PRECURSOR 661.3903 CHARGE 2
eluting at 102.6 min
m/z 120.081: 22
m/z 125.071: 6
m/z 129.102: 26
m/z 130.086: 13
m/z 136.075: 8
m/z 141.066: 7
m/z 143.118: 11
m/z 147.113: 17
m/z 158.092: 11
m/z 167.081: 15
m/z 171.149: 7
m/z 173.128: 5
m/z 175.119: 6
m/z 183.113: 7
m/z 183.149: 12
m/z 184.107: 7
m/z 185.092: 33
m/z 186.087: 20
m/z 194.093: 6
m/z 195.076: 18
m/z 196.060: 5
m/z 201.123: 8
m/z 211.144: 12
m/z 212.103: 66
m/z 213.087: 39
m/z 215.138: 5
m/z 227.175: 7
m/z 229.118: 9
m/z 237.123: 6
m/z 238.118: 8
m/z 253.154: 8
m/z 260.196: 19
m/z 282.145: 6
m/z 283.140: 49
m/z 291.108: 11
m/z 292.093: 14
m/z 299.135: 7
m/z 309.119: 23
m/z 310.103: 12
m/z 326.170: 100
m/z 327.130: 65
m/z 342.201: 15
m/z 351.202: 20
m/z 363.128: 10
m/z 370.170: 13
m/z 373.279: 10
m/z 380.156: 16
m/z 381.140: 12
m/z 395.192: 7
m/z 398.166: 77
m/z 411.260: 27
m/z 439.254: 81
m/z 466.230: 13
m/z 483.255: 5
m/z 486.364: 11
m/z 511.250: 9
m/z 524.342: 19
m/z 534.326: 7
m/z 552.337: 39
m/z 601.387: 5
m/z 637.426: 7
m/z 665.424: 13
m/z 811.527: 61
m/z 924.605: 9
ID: DPNALPLDLILK, 99%
Backbone bonds with an ion: 9 of 11
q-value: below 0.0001
Source protein: Radical SAM/CxCxxxxC motif protein YfkAB (yfkAB, A0A0B6AJ14)
Species: Priestia megaterium
Measured neutral mass: 1320.766 Da
Order taken from the database: D1-P2, P6-L7
Fragment assignments:
y1-H2O: 129.102
y1-NH3: 130.086
y1: 147.113
a2: 185.092
b2-H2O: 195.076
b2: 213.087
y2: 260.196
int PNA: 283.140
a3: 299.135
b3-H2O: 309.119
b3-NH3: 310.103
int PLD: 326.170
b3: 327.130
int LDL: 342.201
a4: 370.170
y3: 373.279
b4-H2O: 380.156
b4-NH3: 381.140
b4: 398.166
int LPLD: 439.254
a5: 483.255
y4: 486.364
b5: 511.250
int PLDLI: 552.337
y5: 601.387
int PLDLIL: 665.424
y7: 811.527
y8: 924.605

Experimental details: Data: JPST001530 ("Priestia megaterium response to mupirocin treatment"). The sample is from Priestia megaterium NBRC 15308 = ATCC 14581. Digestion enzyme: trypsin. Which instrument? Q Exactive.